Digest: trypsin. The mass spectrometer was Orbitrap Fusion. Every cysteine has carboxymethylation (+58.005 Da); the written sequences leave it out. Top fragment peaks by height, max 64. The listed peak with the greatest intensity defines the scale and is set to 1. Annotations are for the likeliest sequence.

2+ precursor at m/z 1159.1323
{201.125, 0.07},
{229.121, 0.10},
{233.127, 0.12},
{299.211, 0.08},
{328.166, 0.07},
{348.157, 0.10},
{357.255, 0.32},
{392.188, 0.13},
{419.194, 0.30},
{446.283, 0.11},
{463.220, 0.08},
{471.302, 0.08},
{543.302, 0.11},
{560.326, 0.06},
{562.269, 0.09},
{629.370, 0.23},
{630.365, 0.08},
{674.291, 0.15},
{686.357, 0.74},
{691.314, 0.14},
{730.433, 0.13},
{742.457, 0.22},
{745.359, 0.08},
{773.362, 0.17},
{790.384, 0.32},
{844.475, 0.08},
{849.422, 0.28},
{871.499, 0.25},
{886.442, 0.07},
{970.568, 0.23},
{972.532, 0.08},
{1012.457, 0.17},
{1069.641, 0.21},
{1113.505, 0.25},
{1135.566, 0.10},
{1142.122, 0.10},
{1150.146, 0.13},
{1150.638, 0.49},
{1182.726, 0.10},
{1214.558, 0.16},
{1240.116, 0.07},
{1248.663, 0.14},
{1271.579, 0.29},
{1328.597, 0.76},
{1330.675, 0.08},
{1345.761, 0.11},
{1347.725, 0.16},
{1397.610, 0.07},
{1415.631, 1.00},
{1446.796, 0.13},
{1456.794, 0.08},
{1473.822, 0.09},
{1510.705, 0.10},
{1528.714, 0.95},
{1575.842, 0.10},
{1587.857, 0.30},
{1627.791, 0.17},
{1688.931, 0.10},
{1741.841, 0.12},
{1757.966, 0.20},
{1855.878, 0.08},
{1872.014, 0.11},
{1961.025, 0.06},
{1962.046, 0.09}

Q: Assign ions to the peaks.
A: 299.21: b3, 357.26: y3, 446.28: b4, 471.30: y4, 543.30: b5-NH3, 560.33: b5, 629.37: y6, 730.43: b7, 742.46: y7, 844.48: b8, 871.50: y8, 970.57: y9, 972.53: b9, 1069.64: y10, 1135.57: b10, 1150.15: p-H2O++, 1150.64: p-NH3++, 1182.73: y11, 1248.66: b11, 1345.76: y12, 1347.73: b12, 1446.80: b13, 1456.79: y13-NH3, 1473.82: y13, 1575.84: b14, 1587.86: y14, 1688.93: b15, 1757.97: y16, 1872.01: y17, 1961.03: b18

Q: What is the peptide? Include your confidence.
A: KAVFNGLNQM[Dioxidation]IVVELGTNPLK
Posterior probability: 0.90

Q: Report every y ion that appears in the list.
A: y3, y4, y6, y7, y8, y9, y10, y11, y12, y13, y14, y16 and y17.

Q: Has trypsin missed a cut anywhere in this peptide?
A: 1 missed: after K1.